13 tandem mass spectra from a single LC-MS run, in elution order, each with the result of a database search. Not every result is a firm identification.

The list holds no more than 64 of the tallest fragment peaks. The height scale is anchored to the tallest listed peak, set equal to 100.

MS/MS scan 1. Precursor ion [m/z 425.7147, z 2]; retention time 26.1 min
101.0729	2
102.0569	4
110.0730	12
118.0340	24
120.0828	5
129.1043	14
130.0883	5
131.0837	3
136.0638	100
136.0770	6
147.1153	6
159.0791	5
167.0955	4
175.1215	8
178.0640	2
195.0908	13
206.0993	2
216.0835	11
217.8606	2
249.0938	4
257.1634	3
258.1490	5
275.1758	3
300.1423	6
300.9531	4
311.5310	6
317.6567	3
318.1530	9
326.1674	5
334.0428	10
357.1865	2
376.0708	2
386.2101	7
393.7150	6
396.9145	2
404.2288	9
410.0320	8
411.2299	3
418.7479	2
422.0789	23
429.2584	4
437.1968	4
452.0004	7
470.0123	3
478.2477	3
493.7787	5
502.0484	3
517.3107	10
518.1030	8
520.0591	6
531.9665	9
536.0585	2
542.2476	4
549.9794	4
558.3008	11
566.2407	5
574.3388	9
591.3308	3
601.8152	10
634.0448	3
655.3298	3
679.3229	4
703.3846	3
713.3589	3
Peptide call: M(ox)EGLSAAR, probability 90%
Molecular formula: C33H59N11O13S
Annotation: 175.1215 y1 +R, 404.2288 y4 +SAA, 517.3107 y5 +L, 574.3388 y6 +G, 703.3846 y7 +E, 249.0938 a2, 393.7150 p-CH4SO²⁺, 102.0569 immonium E

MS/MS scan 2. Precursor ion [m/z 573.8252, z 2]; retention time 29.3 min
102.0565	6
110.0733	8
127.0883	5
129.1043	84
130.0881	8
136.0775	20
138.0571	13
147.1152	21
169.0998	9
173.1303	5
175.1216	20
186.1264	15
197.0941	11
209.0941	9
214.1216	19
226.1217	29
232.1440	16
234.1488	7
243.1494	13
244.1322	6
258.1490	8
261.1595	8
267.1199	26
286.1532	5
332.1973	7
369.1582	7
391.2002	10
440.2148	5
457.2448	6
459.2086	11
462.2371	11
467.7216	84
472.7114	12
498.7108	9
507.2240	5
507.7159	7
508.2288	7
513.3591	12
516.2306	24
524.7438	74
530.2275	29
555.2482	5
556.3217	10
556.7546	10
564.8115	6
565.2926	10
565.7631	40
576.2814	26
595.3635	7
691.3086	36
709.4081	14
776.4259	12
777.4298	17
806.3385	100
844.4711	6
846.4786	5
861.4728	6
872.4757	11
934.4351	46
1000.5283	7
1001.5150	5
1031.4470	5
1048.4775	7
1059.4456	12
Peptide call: ERPLVNYQK, probability 90%
Molecular formula: C51H83N15O15
Annotation: 147.1152 y1 +K, 861.4728 y7, 286.1532 b2 +ER, 595.3635 b5 +PLV, 709.4081 b6 +N, 872.4757 b7 +Y, 1000.5283 b8 +Q, 129.1043 y1-H2O, 130.0881 y1-NH3, 258.1490 y2-NH3, 844.4711 y7-NH3, 102.0565 a1, 564.8115 p-H2O²⁺, 136.0775 immonium Y

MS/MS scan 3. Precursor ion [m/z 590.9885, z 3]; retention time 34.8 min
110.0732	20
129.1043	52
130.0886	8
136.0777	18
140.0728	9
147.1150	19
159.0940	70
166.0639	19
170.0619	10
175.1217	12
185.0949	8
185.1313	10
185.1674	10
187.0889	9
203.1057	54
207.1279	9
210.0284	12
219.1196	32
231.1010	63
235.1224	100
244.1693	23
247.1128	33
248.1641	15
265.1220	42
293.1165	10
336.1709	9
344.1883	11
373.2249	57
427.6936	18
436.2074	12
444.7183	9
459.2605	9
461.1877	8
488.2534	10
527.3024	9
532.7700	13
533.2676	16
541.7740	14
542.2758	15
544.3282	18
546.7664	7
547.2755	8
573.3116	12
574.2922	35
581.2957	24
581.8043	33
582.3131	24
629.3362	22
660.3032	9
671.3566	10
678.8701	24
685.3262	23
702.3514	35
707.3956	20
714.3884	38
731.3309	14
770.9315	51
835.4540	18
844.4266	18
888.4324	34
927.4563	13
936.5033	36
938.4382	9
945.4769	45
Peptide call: TELAVSEEKLTHANTK, probability 99%
Molecular formula: C75H127N21O28
Annotation: 147.1150 y1 +K, 248.1641 y2 +T, 671.3566 y6, 629.3362 y11²⁺, 678.8701 y12²⁺ +V, 714.3884 y13²⁺ +A, 770.9315 y14²⁺ +L, 835.4540 y15²⁺ +E, 231.1010 b2 +TE, 344.1883 b3 +L, 129.1043 y1-H2O, 130.0886 y1-NH3, 203.1057 a2, 110.0732 immonium H
Probable second peptide in the scan: EYWQDNTPK (2+, m/z 590.78): 244.1693 y2, 293.1165 b2, 459.2605 y4, 574.2922 y5, 702.3514 y6, 888.4324 y7

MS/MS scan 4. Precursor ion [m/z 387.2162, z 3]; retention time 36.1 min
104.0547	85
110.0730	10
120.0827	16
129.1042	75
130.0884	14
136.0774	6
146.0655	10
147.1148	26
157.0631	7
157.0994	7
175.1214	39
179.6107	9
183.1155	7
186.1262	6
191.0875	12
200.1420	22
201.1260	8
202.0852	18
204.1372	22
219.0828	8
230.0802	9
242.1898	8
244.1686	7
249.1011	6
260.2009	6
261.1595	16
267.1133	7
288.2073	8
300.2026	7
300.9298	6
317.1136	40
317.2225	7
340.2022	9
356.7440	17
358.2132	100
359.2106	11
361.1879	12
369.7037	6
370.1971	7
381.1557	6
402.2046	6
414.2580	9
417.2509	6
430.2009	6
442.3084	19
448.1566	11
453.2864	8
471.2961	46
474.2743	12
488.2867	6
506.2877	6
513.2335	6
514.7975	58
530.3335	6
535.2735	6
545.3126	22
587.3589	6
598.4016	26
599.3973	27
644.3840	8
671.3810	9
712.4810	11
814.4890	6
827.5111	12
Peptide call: MSNDIKLPGGK, probability 99%
Molecular formula: C49H86N14O16S
Annotation: 147.1148 y1 +K, 204.1372 y2 +G, 261.1595 y3 +G, 358.2132 y4 +P, 179.6107 y4²⁺, 471.2961 y5 +L, 599.3973 y6 +K, 300.2026 y6²⁺, 712.4810 y7 +I, 356.7440 y7²⁺, 827.5111 y8 +D, 414.2580 y8²⁺, 514.7975 y10²⁺ +SN, 219.0828 b2 +MS, 448.1566 b4 +ND, 129.1042 y1-H2O, 130.0884 y1-NH3, 186.1262 y2-H2O, 340.2022 y4-H2O, 506.2877 y10-NH3²⁺, 191.0875 a2, 202.0852 SN internal, 230.0802 ND internal, 242.1898 IK internal, 317.1136 SND internal, 430.2009 SNDI internal, 104.0547 immonium M

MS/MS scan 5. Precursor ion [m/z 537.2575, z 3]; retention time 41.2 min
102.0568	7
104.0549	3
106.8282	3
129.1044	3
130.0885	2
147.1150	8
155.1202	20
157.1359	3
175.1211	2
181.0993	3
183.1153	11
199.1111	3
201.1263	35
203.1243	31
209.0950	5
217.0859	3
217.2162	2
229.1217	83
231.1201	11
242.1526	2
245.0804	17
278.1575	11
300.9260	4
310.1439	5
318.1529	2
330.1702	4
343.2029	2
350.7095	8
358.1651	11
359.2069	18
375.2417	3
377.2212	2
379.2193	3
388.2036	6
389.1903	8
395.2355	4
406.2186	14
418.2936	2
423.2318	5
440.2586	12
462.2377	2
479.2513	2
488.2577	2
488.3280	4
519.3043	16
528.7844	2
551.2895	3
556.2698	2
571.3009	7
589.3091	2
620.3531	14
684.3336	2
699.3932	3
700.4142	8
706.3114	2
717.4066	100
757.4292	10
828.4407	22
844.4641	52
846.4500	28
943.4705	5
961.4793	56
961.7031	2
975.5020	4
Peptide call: TKIDMSDIDEATDR, probability 90%
Molecular formula: C64H108N18O28S
Annotation: 175.1211 y1 +R, 462.2377 y4 +ATD, 706.3114 y6 +DE, 589.3091 b5, 440.2586 b4-H2O, 571.3009 b5-H2O, 104.0549 immonium M

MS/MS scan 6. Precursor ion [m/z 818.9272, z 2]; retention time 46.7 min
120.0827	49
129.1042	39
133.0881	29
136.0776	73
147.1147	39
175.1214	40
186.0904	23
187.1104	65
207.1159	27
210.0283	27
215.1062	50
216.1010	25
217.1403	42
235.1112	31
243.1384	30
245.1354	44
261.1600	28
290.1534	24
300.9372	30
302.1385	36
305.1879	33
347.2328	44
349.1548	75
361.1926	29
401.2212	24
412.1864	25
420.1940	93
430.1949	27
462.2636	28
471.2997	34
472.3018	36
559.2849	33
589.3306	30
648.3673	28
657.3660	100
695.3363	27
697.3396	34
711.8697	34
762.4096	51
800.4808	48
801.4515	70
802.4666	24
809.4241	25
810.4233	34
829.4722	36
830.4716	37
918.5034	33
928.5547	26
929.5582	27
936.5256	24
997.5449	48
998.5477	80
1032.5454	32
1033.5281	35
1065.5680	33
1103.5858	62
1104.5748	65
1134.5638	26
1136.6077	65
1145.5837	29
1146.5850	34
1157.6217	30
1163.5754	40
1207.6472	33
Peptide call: DVNTAAEDLYELRK, probability 90%
Molecular formula: C70H113N19O26
Annotation: 147.1147 y1 +K, 936.5256 y7, 1065.5680 y8 +E, 1136.6077 y9 +A, 1207.6472 y10 +A, 711.8697 y12²⁺ +NT, 215.1062 b2 +DV, 430.1949 b4 +NT, 129.1042 y1-H2O, 412.1864 b4-H2O, 187.1104 a2, 136.0776 immonium Y

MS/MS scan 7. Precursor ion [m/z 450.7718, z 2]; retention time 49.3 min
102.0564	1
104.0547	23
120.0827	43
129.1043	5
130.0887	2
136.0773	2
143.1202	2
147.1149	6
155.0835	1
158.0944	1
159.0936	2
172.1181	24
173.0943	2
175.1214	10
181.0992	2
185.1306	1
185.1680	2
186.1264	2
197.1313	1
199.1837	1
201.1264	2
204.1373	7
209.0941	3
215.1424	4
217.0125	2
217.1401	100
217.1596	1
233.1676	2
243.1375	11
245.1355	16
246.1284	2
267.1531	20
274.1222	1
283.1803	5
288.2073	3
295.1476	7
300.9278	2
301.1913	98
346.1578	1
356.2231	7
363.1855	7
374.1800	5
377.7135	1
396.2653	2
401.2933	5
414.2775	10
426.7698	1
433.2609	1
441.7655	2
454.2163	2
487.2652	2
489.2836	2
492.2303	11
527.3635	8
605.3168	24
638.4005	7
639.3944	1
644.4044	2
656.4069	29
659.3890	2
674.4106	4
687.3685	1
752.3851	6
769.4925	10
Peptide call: MIELLPGK, probability 99%
Molecular formula: C41H73N9O11S
Annotation: 147.1149 y1 +K, 204.1373 y2 +G, 301.1913 y3 +P, 414.2775 y4 +L, 527.3635 y5 +L, 656.4069 y6 +E, 769.4925 y7 +I, 245.1355 b2 +MI, 374.1800 b3 +E, 487.2652 b4 +L, 129.1043 y1-H2O, 130.0887 y1-NH3, 186.1264 y2-H2O, 283.1803 y3-H2O, 396.2653 y4-H2O, 638.4005 y6-H2O, 217.1401 a2, 441.7655 p-H2O²⁺, 155.0835 PG internal, 215.1424 IE-CO internal, 243.1375 IE internal, 356.2231 IEL internal, 102.0564 immonium E, 104.0547 immonium M
Probable second peptide in the scan: FFIEGMR (2+, m/z 450.23): 175.1214 y1, 295.1476 b2, 363.1855 y3, 492.2303 y4, 605.3168 y5, 752.3851 y6

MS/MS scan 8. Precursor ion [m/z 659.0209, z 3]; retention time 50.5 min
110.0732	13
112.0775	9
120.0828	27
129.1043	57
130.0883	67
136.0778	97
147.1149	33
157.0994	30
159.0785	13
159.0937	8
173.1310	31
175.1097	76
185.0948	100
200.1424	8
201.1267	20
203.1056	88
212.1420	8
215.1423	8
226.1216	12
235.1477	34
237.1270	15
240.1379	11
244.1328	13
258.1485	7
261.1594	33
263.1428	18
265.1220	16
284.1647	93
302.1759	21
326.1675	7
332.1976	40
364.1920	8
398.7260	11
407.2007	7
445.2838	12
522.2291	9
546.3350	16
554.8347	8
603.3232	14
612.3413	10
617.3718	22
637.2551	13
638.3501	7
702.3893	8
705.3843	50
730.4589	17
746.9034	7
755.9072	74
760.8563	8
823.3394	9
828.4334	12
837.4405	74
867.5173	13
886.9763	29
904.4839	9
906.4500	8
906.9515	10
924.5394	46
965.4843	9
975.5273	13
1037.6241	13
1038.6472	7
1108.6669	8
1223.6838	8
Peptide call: TTVYTGEDALGHLATIANK, probability 99%
Molecular formula: C86H139N23O30
Annotation: 147.1149 y1 +K, 261.1594 y2 +N, 332.1976 y3 +A, 445.2838 y4 +I, 546.3350 y5 +T, 617.3718 y6 +A, 730.4589 y7 +L, 867.5173 y8 +H, 924.5394 y9 +G, 1037.6241 y10 +L, 1108.6669 y11 +A, 554.8347 y11²⁺, 1223.6838 y12 +D, 705.3843 y14²⁺ +GE, 755.9072 y15²⁺ +T, 837.4405 y16²⁺ +Y, 886.9763 y17²⁺ +V, 203.1056 b2 +TT, 302.1759 b3 +V, 129.1043 y1-H2O, 130.0883 y1-NH3, 244.1328 y2-NH3, 746.9034 y15-H2O²⁺, 828.4334 y16-H2O²⁺, 185.0948 b2-H2O, 284.1647 b3-H2O, 906.4500 b18-NH3²⁺, 175.1097 a2, 159.0785 TG internal, 173.1310 TV-CO internal, 201.1267 TV internal, 215.1423 TI internal, 235.1477 VY-CO internal, 237.1270 YT-CO internal, 263.1428 VY internal, 265.1220 YT internal, 364.1920 TVY internal, 110.0732 immonium H, 136.0778 immonium Y, 906.9515 b18-NH3²⁺+i

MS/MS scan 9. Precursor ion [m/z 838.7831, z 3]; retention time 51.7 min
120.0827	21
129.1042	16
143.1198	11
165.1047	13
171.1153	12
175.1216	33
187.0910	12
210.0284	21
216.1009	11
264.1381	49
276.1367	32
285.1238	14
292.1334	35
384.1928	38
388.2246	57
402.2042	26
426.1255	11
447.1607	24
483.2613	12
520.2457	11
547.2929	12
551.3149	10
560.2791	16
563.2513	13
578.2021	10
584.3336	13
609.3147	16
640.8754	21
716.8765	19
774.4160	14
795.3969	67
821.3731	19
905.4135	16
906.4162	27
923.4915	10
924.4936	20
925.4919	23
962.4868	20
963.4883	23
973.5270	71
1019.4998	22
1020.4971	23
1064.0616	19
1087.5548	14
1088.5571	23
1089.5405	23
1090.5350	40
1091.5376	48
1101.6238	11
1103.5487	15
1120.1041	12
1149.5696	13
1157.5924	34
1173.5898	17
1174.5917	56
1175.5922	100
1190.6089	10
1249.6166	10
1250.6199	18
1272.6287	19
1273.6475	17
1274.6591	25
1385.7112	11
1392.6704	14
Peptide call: FQLAGHRPIFLMGGATGSIGDPSGK, probability 60%
Annotation: 388.2246 y4, 560.2791 y6 +GD, 1103.5487 y13, 1120.1041 y23²⁺, 276.1367 b2 +FQ, 584.3336 b10²⁺, 640.8754 b11²⁺ +L, 1064.0616 b21²⁺, 129.1042 y1-H2O, 120.0827 immonium F

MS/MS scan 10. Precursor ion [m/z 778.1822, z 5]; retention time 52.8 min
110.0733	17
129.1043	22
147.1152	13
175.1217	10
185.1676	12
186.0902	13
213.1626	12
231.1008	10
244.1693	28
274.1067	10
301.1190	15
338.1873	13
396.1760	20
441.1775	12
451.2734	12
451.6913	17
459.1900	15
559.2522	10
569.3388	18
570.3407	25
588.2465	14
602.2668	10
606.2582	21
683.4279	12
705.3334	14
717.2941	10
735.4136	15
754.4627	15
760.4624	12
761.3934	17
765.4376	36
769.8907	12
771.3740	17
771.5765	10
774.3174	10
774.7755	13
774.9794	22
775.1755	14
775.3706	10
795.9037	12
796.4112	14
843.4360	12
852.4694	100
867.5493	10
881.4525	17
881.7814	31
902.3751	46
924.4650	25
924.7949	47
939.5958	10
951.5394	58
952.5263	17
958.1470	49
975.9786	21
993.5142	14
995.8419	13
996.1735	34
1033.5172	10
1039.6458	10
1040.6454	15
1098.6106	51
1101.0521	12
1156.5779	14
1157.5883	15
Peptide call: DGKWDDGQLTEDNVLHISEGSPSLHYGQQSFEGLK, probability 90%
Molecular formula: C169H252N46O60
Annotation: 147.1152 y1 +K, 993.5142 y9, 1156.5779 y10 +Y, 795.9037 y14²⁺, 975.9786 y18²⁺, 1101.0521 y20²⁺ +HI, 1157.5883 y21²⁺ +L, 881.4525 y24³⁺ +DNV, 924.4650 y25³⁺ +E, 958.1470 y26³⁺ +T, 995.8419 y27³⁺ +L, 602.2668 b5, 717.2941 b6 +D, 774.3174 b7 +G, 902.3751 b8 +Q, 451.6913 b8²⁺, 129.1043 y1-H2O, 774.7755 p-NH3⁵⁺, 301.1190 DGQ internal, 110.0733 immonium H, 774.9794 p-NH3⁵⁺+i, 775.1755 p-NH3⁵⁺+2i, 775.3706 p-NH3⁵⁺+3i, 796.4112 y14²⁺+i, 881.7814 y24³⁺+i, 924.7949 y25³⁺+i, 996.1735 y27³⁺+i
Probable second peptide in the scan: SADGQFVSGGSILYR (2+, m/z 778.90): 175.1217 y1, 274.1067 b3, 338.1873 y2, 451.2734 y3, 459.1900 b5, 606.2582 b6, 705.3334 b7, 765.4376 y7, 852.4694 y8, 951.5394 y9, 1098.6106 y10

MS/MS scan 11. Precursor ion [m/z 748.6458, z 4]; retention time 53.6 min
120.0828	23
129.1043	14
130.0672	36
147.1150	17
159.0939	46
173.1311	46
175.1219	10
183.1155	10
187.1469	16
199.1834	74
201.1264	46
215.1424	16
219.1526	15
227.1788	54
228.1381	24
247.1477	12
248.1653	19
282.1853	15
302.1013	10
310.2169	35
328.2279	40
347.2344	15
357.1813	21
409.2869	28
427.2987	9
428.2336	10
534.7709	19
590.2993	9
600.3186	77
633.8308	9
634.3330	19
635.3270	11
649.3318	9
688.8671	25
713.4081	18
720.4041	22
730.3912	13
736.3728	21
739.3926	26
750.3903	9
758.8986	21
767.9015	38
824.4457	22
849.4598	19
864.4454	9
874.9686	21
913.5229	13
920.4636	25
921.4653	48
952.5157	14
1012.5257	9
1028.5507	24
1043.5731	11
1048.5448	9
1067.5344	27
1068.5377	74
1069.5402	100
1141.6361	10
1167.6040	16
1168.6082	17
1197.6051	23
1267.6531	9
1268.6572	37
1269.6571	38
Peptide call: VPTIQVATSC(cam)WTIGTPTHTWQVVSHGK, probability 85%; alternatively VTPIQVATSC(cam)WTIGTPTHTWQVVSHGK, probability 5%
These differ by one swap of neighbours.
Molecular formula: C134H207N37O39S
Annotation, assuming the first: 147.1150 y1 +K, 428.2336 y4 +SHG, 688.8671 y12²⁺, 739.3926 y13²⁺ +T, 767.9015 y14²⁺ +G, 824.4457 y15²⁺ +I, 874.9686 y16²⁺ +T, 129.1043 y1-H2O, 730.3912 y13-H2O²⁺, 758.8986 y14-H2O²⁺, 159.0939 immonium W
Probable second peptide in the scan: LITVFGNC(cam)EIVTK (2+, m/z 747.42): 227.1788 b2, 248.1653 y2, 328.2279 b3, 347.2344 y3, 427.2987 b4, 920.4636 y8, 1067.5344 y9, 1267.6531 y11

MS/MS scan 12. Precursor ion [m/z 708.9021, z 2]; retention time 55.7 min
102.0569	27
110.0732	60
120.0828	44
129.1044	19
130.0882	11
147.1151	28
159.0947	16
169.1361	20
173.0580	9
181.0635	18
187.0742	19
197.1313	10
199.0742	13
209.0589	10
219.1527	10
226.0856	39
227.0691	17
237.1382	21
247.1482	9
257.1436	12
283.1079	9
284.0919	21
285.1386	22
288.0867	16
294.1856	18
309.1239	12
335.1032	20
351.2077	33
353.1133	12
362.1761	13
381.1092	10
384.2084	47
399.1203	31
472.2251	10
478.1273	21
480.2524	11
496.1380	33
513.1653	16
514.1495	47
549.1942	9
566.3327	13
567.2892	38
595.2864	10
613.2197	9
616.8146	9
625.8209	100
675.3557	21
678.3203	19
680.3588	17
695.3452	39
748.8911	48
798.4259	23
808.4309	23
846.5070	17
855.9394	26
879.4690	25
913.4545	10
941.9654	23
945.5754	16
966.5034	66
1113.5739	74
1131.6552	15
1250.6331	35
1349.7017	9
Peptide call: DAVWVLDKLTEK, probability 90%
Molecular formula: C65H105N15O20
Annotation: 147.1151 y1 +K, 846.5070 y7, 945.5754 y8 +V, 1131.6552 y9 +W, 566.3327 y9²⁺, 187.0742 b2 +DA, 472.2251 b4 +VW, 129.1044 y1-H2O, 130.0882 y1-NH3, 102.0569 immonium E, 159.0947 immonium W
Probable second peptide in the scan: ENGDDVFVHFSAIQSEGFK (3+, m/z 709.34): 294.1856 y2, 351.2077 y3, 480.2524 y4, 567.2892 y5, 695.3452 y6, 808.4309 y7, 879.4690 y8, 966.5034 y9, 1113.5739 y10, 1250.6331 y11, 1349.7017 y12

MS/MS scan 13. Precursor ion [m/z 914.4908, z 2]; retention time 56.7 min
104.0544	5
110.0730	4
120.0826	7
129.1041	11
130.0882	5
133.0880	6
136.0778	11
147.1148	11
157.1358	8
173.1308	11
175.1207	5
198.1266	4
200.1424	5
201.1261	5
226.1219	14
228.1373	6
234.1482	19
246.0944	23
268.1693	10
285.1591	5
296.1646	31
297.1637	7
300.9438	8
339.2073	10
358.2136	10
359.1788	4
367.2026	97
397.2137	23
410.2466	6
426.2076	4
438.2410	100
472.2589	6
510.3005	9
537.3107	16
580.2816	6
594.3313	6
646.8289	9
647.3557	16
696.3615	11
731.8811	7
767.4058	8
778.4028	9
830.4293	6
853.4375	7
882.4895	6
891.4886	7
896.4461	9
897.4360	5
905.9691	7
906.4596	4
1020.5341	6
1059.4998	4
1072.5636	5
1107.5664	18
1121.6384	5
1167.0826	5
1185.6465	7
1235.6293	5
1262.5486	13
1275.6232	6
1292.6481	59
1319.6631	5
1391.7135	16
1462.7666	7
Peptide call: MNIGQVLELHLGM(ox)AASK, probability 90%
Molecular formula: C78H134N22O24S2
Annotation: 147.1148 y1 +K, 234.1482 y2 +S, 580.2816 y6, 830.4293 y8 +HL, 472.2589 y9²⁺ +L, 1072.5636 y10 +E, 1185.6465 y11 +L, 246.0944 b2 +MN, 359.1788 b3 +I, 129.1041 y1-H2O, 130.0882 y1-NH3, 358.2136 y4-H2O, 882.4895 p-CH4SO²⁺, 905.9691 p-NH3²⁺, 104.0544 immonium M, 110.0730 immonium H

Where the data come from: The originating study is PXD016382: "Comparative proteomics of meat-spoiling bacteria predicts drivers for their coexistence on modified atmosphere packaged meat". Sample details: material: bacterial cells; medium: meat simulation medium; time: exponential growth phase. Enzymatic digestion was performed using trypsin. Fragment spectra were generated by HCD and measured on Q Exactive HF-X.